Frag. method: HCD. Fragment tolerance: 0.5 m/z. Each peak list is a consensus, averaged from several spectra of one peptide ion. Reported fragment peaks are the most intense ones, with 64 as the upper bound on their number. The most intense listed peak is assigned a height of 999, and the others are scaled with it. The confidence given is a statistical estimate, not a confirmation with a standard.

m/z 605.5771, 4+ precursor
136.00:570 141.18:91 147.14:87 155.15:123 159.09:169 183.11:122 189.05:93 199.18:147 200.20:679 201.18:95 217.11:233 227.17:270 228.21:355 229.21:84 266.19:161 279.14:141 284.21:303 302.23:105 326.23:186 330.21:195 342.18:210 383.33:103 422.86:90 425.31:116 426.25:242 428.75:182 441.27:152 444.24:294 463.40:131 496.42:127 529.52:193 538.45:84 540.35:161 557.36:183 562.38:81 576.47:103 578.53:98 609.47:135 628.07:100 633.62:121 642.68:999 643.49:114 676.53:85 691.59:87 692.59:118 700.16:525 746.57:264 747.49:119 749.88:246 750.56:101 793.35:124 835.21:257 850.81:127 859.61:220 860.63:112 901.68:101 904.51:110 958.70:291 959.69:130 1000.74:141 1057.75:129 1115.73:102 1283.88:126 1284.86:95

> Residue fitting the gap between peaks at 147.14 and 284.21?
Here the gap is 137.07, a match for histidine (H) with its residue mass of 137.06.

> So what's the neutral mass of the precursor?
Result 2418.279 Da; calc: (m/z − 1.00728) × 4.

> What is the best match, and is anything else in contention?
NISEIYDSVDPEVVLHILVHK
Assignment confidence: 99%

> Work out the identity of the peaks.
136.00: immonium Y, 147.14: y1, 200.20: a2, 228.21: b2, 266.19: y2-H2O, 284.21: y2, 383.33: y3, 426.25: b4-H2O, 444.24: b4, 496.42: y4, 540.35: b5-NH3, 557.36: b5, 609.47: y5, 633.62: y11-H2O^2, 642.68: y11^2, 700.16: y12^2, 746.57: y6, 747.49: y6+i, 793.35: y14^2, 850.81: y15^2, 859.61: y7, 860.63: y7+i, 904.51: b8-H2O, 958.70: y8, 959.69: y8+i, 1057.75: y9, 1283.88: y11, 1284.86: y11+i

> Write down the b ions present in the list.
b2, b4 and b5.